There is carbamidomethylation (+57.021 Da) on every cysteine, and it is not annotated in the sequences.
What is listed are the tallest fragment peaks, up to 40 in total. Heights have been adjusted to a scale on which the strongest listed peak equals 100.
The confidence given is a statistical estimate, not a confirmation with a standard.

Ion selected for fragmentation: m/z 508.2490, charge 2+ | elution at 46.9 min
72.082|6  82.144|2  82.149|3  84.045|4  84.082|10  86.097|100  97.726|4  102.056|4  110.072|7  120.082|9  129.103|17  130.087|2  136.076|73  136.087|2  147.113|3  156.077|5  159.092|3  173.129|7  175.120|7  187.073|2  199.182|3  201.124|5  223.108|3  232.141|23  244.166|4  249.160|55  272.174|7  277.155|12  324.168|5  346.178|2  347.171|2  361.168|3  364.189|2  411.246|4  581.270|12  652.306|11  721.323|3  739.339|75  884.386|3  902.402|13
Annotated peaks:
86.097  imm L/I
120.082  imm F
136.076  imm Y
175.120  y1
232.141  y2
249.160  a2
277.155  b2
346.178  b3-H2O
347.171  y3
361.168  y7-H2O 2+
364.189  b3
581.270  y5
652.306  y6
721.323  y7-H2O
739.339  y7
884.386  y8-H2O
902.402  y8
Top candidate: IYSASFDGR
ID confidence: very strong
Runners-up: -
Chemical formula: C45H66N12O15
Calculated mass: 1014.4771 Da
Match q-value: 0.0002
Taxon: Nematostella vectensis
Neutral mass: 1014.483 Da
Order not shown by the fragments: S5-F6

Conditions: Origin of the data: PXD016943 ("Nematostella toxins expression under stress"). Species of origin: Nematostella vectensis. Sample details: material: whole polyps (3 females pooled); strain: North Carolina population; treatment: control (20 °C, normal conditions). Proteolysis was carried out with trypsin. Data were collected with HCD fragmentation on Q Exactive.